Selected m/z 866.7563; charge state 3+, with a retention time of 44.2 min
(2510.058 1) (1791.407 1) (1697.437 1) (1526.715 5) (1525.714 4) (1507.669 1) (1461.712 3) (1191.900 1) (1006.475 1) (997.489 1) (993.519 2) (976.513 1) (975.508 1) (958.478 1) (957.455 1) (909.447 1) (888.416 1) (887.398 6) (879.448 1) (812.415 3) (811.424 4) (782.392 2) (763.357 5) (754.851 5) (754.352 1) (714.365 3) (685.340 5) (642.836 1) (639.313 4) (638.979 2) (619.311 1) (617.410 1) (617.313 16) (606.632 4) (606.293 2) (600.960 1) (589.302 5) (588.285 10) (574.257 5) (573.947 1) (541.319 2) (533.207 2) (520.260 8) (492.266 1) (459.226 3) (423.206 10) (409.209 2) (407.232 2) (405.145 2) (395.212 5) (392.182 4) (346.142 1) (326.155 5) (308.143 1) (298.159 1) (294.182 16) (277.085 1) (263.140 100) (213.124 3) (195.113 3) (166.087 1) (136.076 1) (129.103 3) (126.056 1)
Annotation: 166.09 -> y1, 263.14 -> y2, 588.29 -> y5, 685.34 -> y6, 782.39 -> y7, 879.45 -> y8, 976.51 -> y9, 277.09 -> b2, 405.15 -> b3, 533.21 -> b4, 887.40 -> b7, 1525.71 -> b13, 763.36 -> b13(2+), 957.46 -> b17(2+), 1461.71 -> b13-CH4SO, 754.35 -> b13-H2O(2+), 754.85 -> b13-NH3(2+), 997.49 -> b18-NH3(2+), 195.11 -> int. PP, 326.16 -> int. PPM, 423.21 -> int. PPPM, 520.26 -> int. PPPPM, 617.31 -> int. PPPPPM, 639.31 -> int. PPQTSQ, 1526.72 -> b13 isotope
Leading candidate: M[Oxidation]EQQPTRPPQTSQPPPPPPPMPF [secure, 99%]
Error: +2.5 ppm
Explained intensity: 68%
Backbone bonds with an ion: 12 of 22
Neutral mass: 2597.247 Da

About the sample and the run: Origin (species): Homo sapiens. Fragmented using HCD.